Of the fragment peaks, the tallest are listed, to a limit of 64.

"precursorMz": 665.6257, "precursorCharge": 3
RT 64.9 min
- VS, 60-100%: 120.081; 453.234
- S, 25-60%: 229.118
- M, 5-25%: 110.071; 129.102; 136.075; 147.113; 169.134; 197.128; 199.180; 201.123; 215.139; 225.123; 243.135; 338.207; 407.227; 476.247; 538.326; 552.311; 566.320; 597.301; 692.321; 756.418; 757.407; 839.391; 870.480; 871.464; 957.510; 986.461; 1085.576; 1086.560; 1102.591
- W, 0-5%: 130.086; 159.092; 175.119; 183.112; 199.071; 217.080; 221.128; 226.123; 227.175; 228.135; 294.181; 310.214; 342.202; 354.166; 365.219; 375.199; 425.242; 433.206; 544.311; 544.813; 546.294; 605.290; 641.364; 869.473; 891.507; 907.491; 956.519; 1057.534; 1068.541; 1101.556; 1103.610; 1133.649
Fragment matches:
immonium F: 120.081
y8: 839.391
y7: 692.321
y1-H2O: 129.102
y1: 147.113
y5: 476.247
y9: 986.461
y1-NH3: 130.086
y4: 375.199
y6: 605.290
b2: 228.135
Best hit: INDDDSFTTFFSETGNGK - high, 90%
Mods: none
Molecular formula: C86H123N21O34
Calculated monoisotopic mass: 1993.8541 Da
Mass error: +0.6 ppm
Cleavages seen: 8 of 17
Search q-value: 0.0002
Observed mass: 1993.855 Da
Order taken from the database: I1-N2, D3-T9, G15-G17

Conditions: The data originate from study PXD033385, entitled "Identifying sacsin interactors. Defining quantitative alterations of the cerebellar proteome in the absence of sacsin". Organisms in this study: Homo sapiens and Mus musculus. Digestion was done with trypsin. Fragmentation mode: HCD.